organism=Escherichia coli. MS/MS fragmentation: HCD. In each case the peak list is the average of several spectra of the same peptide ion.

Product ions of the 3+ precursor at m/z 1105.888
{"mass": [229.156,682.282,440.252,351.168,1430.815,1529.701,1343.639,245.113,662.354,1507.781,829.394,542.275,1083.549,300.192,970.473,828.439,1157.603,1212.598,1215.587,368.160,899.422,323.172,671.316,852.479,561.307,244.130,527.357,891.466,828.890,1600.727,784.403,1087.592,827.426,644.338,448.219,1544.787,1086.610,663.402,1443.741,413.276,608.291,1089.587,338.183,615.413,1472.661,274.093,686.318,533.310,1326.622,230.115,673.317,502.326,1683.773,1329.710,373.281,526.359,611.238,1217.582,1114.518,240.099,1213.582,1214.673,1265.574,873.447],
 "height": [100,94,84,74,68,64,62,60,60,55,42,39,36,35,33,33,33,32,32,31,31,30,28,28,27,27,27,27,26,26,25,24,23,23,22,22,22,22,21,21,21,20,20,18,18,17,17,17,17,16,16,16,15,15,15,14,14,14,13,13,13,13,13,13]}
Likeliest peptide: SIVLLHPCCHNPTGADLTNDQWDAVIEILK
Confidence in the match: good
Theoretical neutral mass: 3314.6428 Da | Source protein: Aromatic-amino-acid aminotransferase (tyrB, P04693) | Position in protein: 174-203
Identified fragments: 300.192 (b3); 373.281 (y3); 413.276 (b4); 502.326 (y4); 526.359 (b5); 615.413 (y5); 663.402 (b6); 1086.610 (y9); 1214.673 (y10); 1217.582 (b11); 1329.710 (y11); 1443.741 (y12); 1544.787 (y13)